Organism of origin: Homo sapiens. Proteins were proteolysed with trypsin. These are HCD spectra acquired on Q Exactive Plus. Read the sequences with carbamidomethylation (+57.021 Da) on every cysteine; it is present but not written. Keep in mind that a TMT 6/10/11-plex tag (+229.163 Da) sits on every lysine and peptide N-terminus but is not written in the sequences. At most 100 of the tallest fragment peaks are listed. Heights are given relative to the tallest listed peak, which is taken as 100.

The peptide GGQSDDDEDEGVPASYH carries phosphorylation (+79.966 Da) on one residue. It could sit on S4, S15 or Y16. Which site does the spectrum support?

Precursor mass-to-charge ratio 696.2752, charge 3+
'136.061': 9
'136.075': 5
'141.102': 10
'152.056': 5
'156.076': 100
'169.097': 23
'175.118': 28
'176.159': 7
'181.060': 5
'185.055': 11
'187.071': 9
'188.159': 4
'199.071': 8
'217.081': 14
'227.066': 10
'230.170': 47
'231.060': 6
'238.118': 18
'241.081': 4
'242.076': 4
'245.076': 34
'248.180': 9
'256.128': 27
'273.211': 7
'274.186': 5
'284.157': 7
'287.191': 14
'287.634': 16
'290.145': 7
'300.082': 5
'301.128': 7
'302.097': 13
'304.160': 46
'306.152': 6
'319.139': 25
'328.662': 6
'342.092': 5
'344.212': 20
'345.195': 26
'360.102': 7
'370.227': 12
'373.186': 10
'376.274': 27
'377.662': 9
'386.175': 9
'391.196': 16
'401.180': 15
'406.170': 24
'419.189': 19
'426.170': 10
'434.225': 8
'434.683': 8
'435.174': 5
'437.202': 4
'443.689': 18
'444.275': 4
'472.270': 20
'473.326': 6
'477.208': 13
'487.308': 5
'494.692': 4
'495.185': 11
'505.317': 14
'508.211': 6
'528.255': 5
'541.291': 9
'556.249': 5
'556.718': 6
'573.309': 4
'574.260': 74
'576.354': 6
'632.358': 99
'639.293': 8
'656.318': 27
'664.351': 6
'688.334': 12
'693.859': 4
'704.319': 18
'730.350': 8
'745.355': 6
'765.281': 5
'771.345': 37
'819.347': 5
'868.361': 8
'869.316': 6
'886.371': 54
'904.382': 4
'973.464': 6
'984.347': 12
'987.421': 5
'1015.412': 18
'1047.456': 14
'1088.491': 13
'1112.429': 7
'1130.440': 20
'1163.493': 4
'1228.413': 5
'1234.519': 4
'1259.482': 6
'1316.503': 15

The residue carrying it is S4: GGQS(+79.97)DDDEDEGVPASYH. It is S4, and not S15, that fits y5^2+ at 287.634, y3 at 406.170 and y5 at 574.260. ion(s): y2 at 319.139, y3 at 406.170 and y5 at 574.260 | fits: S4 | does not fit: Y16.

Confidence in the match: 0.99
Annotation: 156.076 [y1]; 319.139 [y2]; 406.170 [y3]; 477.208 [y4]; 574.260 [y5]; 287.634 [y5^2+]; 730.350 [y7]; 287.191 [b1]; 344.212 [b2]; 472.270 [b3]; 869.316 [b6]; 984.347 [b7]; 1228.413 [b9]; 301.128 [y2-H2O]; 556.249 [y5-H2O]; 541.291 [b4-H3PO4]; 656.318 [b5-H3PO4]; 771.345 [b6-H3PO4]; 886.371 [b7-H3PO4]; 1015.412 [b8-H3PO4]; 1130.440 [b9-H3PO4]; 1259.482 [b10-H3PO4]; 1316.503 [b11-H3PO4]; 444.275 [a3]; 238.118 [int(PAS-H2O)]; 256.128 [int(PAS)]; 302.097 [int(DEG)]; 342.092 [int(DDE-H2O)]; 360.102 [int(DDE)]; 419.189 [int(PASY)]; 136.075 [Y immonium]; 230.170 [cleaved tag]